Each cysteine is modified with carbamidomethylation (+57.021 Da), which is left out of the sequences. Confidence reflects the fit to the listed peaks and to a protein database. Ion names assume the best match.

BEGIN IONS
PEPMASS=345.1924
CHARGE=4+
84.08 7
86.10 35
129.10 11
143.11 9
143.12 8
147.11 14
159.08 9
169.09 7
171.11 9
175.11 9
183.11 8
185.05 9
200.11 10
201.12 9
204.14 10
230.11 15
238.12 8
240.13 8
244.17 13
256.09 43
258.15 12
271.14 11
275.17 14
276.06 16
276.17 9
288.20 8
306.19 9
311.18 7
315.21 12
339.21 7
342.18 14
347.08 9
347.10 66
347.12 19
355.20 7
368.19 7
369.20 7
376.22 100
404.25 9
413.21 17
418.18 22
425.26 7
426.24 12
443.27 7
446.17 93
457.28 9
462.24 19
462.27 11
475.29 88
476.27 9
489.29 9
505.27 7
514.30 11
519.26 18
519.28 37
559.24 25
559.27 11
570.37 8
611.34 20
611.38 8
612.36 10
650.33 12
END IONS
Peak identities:
m/z 147.11: y1 +K
m/z 244.17: y2 +P
m/z 315.21: y3 +A
m/z 443.27: y4 +Q
m/z 514.30: y5 +A
m/z 611.34: y6 +P
m/z 271.14: b3 +AQA
m/z 342.18: b4 +A
m/z 413.21: b5 +A
m/z 129.10: y1-H2O
m/z 426.24: y4-NH3
m/z 650.33: b8-H2O
Peptide call: AQAAAPASVPAQAPK
Reliability: 90%
Close rivals: -
Mods: none
Molecular formula: C60H100N18O19
Calculated mass: 1376.7412 Da
Error: -0.5 ppm
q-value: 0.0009
Source protein: Large ribosomal subunit protein eL29 (RPL29, P47914)
Protein positions: 135-149
Protein's organism: Homo sapiens
Precursor neutral mass: 1376.740 Da
Residues whose order the peaks leave open: A1-A3, P6-V9

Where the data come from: Sample origin: Homo sapiens. Experimental condition: material: induced pluripotent stem cells; strain: 32R1-P32. The digesting enzyme was trypsin. The instrument was TripleTOF 5600.